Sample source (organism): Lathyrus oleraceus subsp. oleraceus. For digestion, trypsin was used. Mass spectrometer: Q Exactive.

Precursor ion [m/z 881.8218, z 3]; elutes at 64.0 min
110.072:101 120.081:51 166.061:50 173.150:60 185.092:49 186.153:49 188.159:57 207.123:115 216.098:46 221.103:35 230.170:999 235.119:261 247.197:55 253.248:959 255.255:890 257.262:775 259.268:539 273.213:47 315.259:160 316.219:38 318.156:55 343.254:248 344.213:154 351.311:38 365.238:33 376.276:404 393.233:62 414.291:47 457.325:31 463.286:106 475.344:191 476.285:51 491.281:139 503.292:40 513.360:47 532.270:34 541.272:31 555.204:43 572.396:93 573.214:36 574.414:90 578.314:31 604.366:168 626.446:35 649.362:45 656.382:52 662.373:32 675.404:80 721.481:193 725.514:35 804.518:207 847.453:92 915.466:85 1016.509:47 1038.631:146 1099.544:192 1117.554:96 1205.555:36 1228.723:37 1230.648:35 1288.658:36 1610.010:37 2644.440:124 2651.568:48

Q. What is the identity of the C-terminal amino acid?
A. Lysine, written K.

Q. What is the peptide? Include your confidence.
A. [TMT6plex]-IPSEGSDTTITPLPHM[Oxidation]FVVK[TMT6plex]
Confidence in the match: near certain, 99%

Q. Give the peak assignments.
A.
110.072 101 imm(H)
120.081 51 imm(F)
166.061 50 unassigned
173.150 60 unassigned
185.092 49 unassigned
186.153 49 unassigned
188.159 57 unassigned
207.123 115 unassigned
216.098 46 unassigned
221.103 35 unassigned
230.170 999 cleaved tag
235.119 261 unassigned
247.197 55 unassigned
253.248 959 unassigned
255.255 890 unassigned
257.262 775 unassigned
259.268 539 unassigned
273.213 47 unassigned
315.259 160 a1
316.219 38 unassigned
318.156 55 unassigned
343.254 248 b1
344.213 154 unassigned
351.311 38 unassigned
365.238 33 unassigned
376.276 404 y1
393.233 62 unassigned
414.291 47 unassigned
457.325 31 unassigned
463.286 106 unassigned
475.344 191 y2
476.285 51 unassigned
491.281 139 unassigned
503.292 40 y6²⁺
513.360 47 unassigned
532.270 34 unassigned
541.272 31 unassigned
555.204 43 unassigned
572.396 93 unassigned
573.214 36 internal-PSEGSD
574.414 90 y3
578.314 31 unassigned
604.366 168 unassigned
626.446 35 unassigned
649.362 45 unassigned
656.382 52 b4
662.373 32 unassigned
675.404 80 unassigned
721.481 193 y4
725.514 35 unassigned
804.518 207 y5-CH4SO
847.453 92 unassigned
915.466 85 b7
1016.509 47 b8
1038.631 146 y7-CH4SO
1099.544 192 b9-H2O
1117.554 96 b9
1205.555 36 unassigned
1228.723 37 unassigned
1230.648 35 b10
1288.658 36 unassigned
1610.010 37 unassigned
2644.440 124 unassigned
2651.568 48 unassigned

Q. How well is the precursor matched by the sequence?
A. Against the calculated m/z of 881.8205, the error is +1.5 ppm.

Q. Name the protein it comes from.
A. Succinate dehydrogenase [ubiquinone] iron-sulfur subunit, mitochondrial (KIW84_035142, A0A9D4Y0G3, Pisum sativum), residues 124 to 143.

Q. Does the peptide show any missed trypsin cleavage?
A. None were missed.

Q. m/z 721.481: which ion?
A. That peak, m/z 721.481, is y4: the last 4 residues (FVVK), charge 1+.